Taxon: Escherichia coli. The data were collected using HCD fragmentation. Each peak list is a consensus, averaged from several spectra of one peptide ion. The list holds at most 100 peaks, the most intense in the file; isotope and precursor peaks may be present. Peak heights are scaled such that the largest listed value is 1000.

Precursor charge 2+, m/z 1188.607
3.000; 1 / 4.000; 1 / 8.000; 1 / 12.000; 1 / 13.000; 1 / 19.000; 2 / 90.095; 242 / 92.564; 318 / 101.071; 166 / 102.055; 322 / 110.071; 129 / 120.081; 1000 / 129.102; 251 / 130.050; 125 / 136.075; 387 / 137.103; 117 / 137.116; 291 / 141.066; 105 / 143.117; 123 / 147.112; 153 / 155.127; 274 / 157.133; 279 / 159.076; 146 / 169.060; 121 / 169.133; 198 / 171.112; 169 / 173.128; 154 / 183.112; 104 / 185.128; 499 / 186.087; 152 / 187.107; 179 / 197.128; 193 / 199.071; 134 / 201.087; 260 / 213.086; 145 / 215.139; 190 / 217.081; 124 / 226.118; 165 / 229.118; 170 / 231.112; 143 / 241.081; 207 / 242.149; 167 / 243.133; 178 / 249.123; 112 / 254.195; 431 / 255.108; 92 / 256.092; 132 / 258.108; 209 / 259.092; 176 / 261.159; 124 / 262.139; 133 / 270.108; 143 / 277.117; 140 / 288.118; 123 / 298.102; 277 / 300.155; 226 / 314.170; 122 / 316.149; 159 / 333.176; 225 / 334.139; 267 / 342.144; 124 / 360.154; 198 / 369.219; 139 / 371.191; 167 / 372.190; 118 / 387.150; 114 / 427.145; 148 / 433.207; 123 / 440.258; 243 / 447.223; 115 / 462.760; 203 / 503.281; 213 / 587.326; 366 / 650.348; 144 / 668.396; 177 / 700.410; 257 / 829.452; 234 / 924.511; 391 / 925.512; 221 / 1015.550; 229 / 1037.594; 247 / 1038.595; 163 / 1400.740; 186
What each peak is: [(101.071, "immonium Q"), (102.055, "immonium E"), (120.081, "immonium F"), (137.116, "y1-H2O"), (155.127, "y1"), (157.133, "a2"), (185.128, "b2"), (254.195, "y2"), (258.108, "internal AEG"), (314.170, "b3"), (316.149, "internal SVE"), (334.139, "internal FAD"), (369.219, "y3"), (371.191, "b4"), (372.190, "internal VGQS"), (387.150, "internal AEGE"), (433.207, "internal FADV"), (440.258, "y4"), (447.223, "internal LFAD"), (587.326, "y5"), (700.410, "y6"), (829.452, "y7"), (1015.550, "y9"), (1400.740, "y13")]
Sequence: LAEGEEFTVGQSISVELFADVK(+8) (almost certain)
Molecular formula: C100[13C]6H166N22[15N]2O37 | Calculated mass: 2375.1988 Da | Protein match: Large ribosomal subunit protein uL3 (rplC, P60438) | Protein's organism: Escherichia coli | Order not shown by the fragments: L1-A2, E5-V9, G10-I13, S14-V15